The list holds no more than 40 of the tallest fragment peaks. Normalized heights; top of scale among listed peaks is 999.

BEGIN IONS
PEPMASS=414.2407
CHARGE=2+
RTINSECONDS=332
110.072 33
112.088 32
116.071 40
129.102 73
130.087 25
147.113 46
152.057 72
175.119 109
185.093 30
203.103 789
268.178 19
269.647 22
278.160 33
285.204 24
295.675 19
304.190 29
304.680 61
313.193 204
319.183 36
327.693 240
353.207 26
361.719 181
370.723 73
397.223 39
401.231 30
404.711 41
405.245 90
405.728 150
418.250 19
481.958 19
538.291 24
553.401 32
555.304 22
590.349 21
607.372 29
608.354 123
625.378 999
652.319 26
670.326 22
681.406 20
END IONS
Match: KRKPDPS 0.85
Molecular formula: C35H62N12O11 | Share of listed intensity explained: 69% | Cleavages seen: 3 of 6 | Neutral mass: 826.467 Da | Stretches of unproven order: K1-R2, K3-D5
Fragment assignments: 203.103 -> y2; 285.204 -> b2; 625.378 -> b5; 313.193 -> b5^2; 361.719 -> b6^2; 185.093 -> y2-H2O; 268.178 -> b2-NH3; 607.372 -> b5-H2O; 608.354 -> b5-NH3; 304.190 -> b5-H2O^2; 304.680 -> b5-NH3^2; 353.207 -> b6-NH3^2; 405.728 -> precursor-NH3^2; 112.088 -> R-NH3 immonium

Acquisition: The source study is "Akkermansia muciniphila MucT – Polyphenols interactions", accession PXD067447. Sample source (organism): Akkermansia muciniphila ATCC BAA-835. Sample conditions: strain: MucT (ATCC BAA-835); material: cells; medium: basal medium; treatment: vehicle control; time: 21 h. The proteins underwent trypsin digestion. Fragmentation by HCD; spectra measured on Orbitrap Exploris 480.